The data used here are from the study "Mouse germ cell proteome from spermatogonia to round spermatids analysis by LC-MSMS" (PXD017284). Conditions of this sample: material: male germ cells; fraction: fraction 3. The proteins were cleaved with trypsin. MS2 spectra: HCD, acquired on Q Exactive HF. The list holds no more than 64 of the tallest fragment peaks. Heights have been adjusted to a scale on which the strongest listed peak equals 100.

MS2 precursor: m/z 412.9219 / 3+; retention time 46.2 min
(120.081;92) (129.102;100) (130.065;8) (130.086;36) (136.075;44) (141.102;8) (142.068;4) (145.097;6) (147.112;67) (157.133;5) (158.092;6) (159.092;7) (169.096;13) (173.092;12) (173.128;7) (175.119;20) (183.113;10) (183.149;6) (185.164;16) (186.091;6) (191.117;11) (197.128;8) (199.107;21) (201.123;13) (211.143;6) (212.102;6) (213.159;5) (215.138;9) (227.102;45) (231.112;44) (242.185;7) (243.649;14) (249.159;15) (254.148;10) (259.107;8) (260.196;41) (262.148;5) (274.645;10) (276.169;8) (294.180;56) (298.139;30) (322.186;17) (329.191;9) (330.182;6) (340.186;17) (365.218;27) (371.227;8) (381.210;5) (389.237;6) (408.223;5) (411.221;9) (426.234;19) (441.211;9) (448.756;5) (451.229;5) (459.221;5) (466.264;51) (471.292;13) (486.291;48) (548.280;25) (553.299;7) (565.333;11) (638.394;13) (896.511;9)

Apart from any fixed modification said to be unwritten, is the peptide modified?
No, none.

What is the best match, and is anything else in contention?
  LVKPAEIPELK (very high, 99%)

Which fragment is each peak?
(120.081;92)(?) (129.102;100)(y1-H2O) (130.065;8)(?) (130.086;36)(y1-NH3) (136.075;44)(?) (141.102;8)(?) (142.068;4)(?) (145.097;6)(?) (147.112;67)(y1) (157.133;5)(?) (158.092;6)(?) (159.092;7)(?) (169.096;13)(?) (173.092;12)(?) (173.128;7)(?) (175.119;20)(?) (183.113;10)(?) (183.149;6)(?) (185.164;16)(a2) (186.091;6)(?) (191.117;11)(?) (197.128;8)(?) (199.107;21)(?) (201.123;13)(?) (211.143;6)(b4-NH3^2) (212.102;6)(?) (213.159;5)(b2) (215.138;9)(?) (227.102;45)(?) (231.112;44)(?) (242.185;7)(y2-H2O) (243.649;14)(y4^2) (249.159;15)(?) (254.148;10)(?) (259.107;8)(?) (260.196;41)(y2) (262.148;5)(?) (274.645;10)(?) (276.169;8)(?) (294.180;56)(?) (298.139;30)(int PAE) (322.186;17)(?) (329.191;9)(?) (330.182;6)(?) (340.186;17)(int EIP) (365.218;27)(?) (371.227;8)(y3-H2O) (381.210;5)(?) (389.237;6)(y3) (408.223;5)(?) (411.221;9)(int PAEI) (426.234;19)(int KPAE) (441.211;9)(?) (448.756;5)(y8^2) (451.229;5)(?) (459.221;5)(?) (466.264;51)(?) (471.292;13)(?) (486.291;48)(y4) (548.280;25)(?) (553.299;7)(?) (565.333;11)(?) (638.394;13)(?) (896.511;9)(y8)

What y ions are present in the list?
y1, y2, y3, y4 and y8.

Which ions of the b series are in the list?
b2.

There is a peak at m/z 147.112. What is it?
m/z 147.112 is assigned as y1, that is, the last residue (K), charge 1+.